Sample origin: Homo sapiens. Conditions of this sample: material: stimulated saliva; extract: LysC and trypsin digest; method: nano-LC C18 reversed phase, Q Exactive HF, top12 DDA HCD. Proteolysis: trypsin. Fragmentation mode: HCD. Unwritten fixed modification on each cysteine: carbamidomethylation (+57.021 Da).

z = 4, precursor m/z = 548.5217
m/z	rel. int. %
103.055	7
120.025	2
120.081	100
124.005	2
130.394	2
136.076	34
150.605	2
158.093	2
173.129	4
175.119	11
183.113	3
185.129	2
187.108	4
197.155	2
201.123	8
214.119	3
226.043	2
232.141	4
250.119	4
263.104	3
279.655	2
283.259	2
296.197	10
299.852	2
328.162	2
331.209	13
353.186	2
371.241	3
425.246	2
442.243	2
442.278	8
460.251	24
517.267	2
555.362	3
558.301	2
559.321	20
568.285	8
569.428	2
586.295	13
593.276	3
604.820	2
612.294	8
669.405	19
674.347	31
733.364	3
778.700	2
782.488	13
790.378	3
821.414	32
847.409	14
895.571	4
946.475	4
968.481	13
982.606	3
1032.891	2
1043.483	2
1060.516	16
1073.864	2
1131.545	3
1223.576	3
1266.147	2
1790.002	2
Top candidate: AREQTFGGVNYFFDVEVGR
Reliability: 99%
Monoisotopic mass: 2190.0494 Da; Explained intensity: 73%; Bonds covered: 14 of 18; From protein: Cystatin-S (CST4, P01036); Organism: Homo sapiens
Ion assignments:
F immonium 120.081
Y immonium 136.076
y1-NH3 158.093
y1 175.119
internal VN 214.119
y2 232.141
internal FD 263.104
internal GGVN 328.162
y3 331.209
y4-H2O 442.243
y4 460.251
a5 558.301
y5 559.321
b5-H2O 568.285
b5 586.295
b11 2+ 612.294
y6 674.347
b6 733.364
b7 790.378
y7 821.414
b8 847.409
b9 946.475
y8 968.481
b10-NH3 1043.483
b10 1060.516
y9 1131.545
b11 1223.576